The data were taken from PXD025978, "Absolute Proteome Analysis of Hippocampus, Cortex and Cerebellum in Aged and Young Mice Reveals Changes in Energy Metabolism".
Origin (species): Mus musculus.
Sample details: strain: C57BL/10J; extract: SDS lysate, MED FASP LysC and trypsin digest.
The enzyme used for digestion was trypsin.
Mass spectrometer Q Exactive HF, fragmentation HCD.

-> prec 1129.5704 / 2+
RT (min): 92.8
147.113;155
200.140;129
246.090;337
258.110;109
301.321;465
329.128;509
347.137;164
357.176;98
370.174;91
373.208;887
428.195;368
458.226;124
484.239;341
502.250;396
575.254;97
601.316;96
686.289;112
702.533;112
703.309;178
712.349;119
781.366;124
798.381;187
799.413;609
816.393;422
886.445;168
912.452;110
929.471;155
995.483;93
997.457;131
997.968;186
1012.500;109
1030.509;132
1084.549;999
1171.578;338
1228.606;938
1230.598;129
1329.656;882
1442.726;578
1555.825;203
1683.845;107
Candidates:
1. NMTVEQLLTGSPTSPTVEPEK 0.90
Modified residues: none; Chemical formula: C96H160N24O36S; Bonds covered: 15 of 20; Protein match: (E3-independent) E2 ubiquitin-conjugating enzyme UBE2O (Ube2o, Q6ZPJ3); Residues: 823-843; Organism: Mus musculus
Labelled peaks:
| m/z | ion |
|---|---|
| 147.113 | y1+ |
| 246.090 | b2+ |
| 258.110 | internal EQ |
| 329.128 | b3-H2O+ |
| 347.137 | b3+ |
| 357.176 | internal VEQ |
| 373.208 | y3+ |
| 428.195 | b4-H2O+ |
| 458.226 | internal TVEQ |
| 484.239 | y4-H2O+ |
| 502.250 | y4+ |
| 575.254 | b5+ |
| 601.316 | y5+ |
| 686.289 | b6-NH3+ |
| 703.309 | b6+ |
| 798.381 | b7-H2O+ |
| 799.413 | y7+ |
| 816.393 | b7+ |
| 886.445 | y8+ |
| 912.452 | b8-NH3+ |
| 929.471 | b8+ |
| 1012.500 | b9-H2O+ |
| 1030.509 | b9+ |
| 1084.549 | y10+ |
| 1171.578 | y11+ |
| 1228.606 | y12+ |
| 1329.656 | y13+ |
| 1442.726 | y14+ |
| 1555.825 | y15+ |